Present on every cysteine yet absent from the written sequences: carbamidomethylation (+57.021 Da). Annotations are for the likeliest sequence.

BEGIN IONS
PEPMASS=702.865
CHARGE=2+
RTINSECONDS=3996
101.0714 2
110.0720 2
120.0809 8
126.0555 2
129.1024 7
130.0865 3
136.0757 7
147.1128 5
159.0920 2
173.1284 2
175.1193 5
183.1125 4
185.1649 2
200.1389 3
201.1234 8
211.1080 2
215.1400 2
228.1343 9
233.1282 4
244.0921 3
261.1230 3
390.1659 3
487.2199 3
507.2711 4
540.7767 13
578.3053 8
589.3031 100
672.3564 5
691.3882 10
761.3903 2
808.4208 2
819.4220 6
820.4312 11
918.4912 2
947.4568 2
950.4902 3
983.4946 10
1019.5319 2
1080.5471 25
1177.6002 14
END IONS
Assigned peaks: 175.12 = y1 +R, 507.27 = y4 +FNA, 578.31 = y5 +A, 691.39 = y6 +L, 820.43 = y7 +E, 983.49 = y8 +Y, 1080.55 = y9 +P, 540.78 = y9^2+, 1177.60 = y10 +P, 589.30 = y10^2+, 228.13 = b2 +LN, 211.11 = b2-NH3, 200.14 = a2, 233.13 = int. PY-CO, 261.12 = int. PY, 390.17 = int. PYE, 487.22 = int. PPYE, 120.08 = imm. F, 136.08 = imm. Y
Sequence: LNPPYELAFNAR (confidence 99%)
Mods: none | Formula: C65H97N17O18 | Monoisotopic mass: 1403.7197 Da | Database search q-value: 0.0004 | Species: Segatella baroniae | Precursor neutral mass: 1403.715 Da | Order taken from the database: L1-N2, F9-A11

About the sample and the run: The origin of the sample is Segatella baroniae B14. Recorded for this sample: strain: B14; material: cells; medium: M2-B. Peptides were produced with trypsin as the protease. Instrument = Q Exactive HF; fragmentation = HCD.